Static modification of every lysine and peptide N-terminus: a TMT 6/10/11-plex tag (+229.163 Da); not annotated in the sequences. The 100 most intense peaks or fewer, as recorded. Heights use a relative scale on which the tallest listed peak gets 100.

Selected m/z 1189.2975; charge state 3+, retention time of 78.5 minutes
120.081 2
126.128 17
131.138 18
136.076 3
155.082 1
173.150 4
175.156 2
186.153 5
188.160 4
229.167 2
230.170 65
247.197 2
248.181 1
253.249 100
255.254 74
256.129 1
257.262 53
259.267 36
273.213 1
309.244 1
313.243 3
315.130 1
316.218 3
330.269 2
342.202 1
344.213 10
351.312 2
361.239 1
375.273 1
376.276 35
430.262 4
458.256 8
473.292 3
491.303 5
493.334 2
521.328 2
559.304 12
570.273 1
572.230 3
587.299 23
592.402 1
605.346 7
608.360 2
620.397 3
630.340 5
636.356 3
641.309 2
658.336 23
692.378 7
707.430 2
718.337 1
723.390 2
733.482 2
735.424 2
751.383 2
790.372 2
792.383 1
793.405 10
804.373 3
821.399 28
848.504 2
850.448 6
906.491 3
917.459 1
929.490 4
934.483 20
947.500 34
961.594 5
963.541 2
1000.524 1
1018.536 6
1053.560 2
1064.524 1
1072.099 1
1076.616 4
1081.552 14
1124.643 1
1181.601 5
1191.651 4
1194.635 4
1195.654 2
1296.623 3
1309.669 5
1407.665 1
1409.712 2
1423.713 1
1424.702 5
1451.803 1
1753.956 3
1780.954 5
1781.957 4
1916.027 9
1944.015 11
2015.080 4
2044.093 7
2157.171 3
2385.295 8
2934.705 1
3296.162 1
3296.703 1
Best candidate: NNEAYLFIN(deam)DKYVLLDYAPGTSNDK (prob. 85%)
Modifications: deamidation on N9
Calculated mass: 3564.8597 Da
Precursor error: +3.1 ppm
Explained intensity: 55%
Cleavages seen: 21 of 24
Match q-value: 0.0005
Identified fragments: Imm-F at 120.081, reporter at 126.128, reporter at 131.138, Imm-Y at 136.076, intact tag at 230.170, PGT internal at 256.129, NEA internal at 315.130, a1 at 316.218, LLD internal at 342.202, b1 at 344.213, y1 at 376.276, a2 at 430.262, b2 at 458.256, y2-H2O at 473.292, y2 at 491.303, a3 at 559.304, b3-NH3 at 570.273, PGTSND internal at 572.230, b3 at 587.299, y3 at 605.346, KYV internal at 620.397, a4 at 630.340, DKY internal at 636.356, b4-NH3 at 641.309, b4 at 658.336, y4 at 692.378, KYVL internal at 733.482, DKYV internal at 735.424, N(deam)DKY internal at 751.383, a5 at 793.405, b5-NH3 at 804.373, b5 at 821.399, y6 at 850.448, a6 at 906.491, b6-NH3 at 917.459, y7-H2O at 929.490, b6 at 934.483, y7 at 947.500, y8-H2O at 1000.524, y8 at 1018.536, a7 at 1053.560, b7-NH3 at 1064.524, b7 at 1081.552, y9 at 1181.601, b8 at 1194.635, y10 at 1296.623, b9 at 1309.669, b10-NH3 at 1407.665, y11 at 1409.712, b10 at 1424.702, b13 at 2044.093, b14 at 2157.171, b16 at 2385.295

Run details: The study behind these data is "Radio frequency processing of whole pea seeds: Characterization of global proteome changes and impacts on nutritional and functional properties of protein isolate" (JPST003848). The sample under study is from Lathyrus oleraceus subsp. oleraceus. The sample: material: seed protein isolate. Proteolysis: trypsin. Instrument of acquisition: Q Exactive.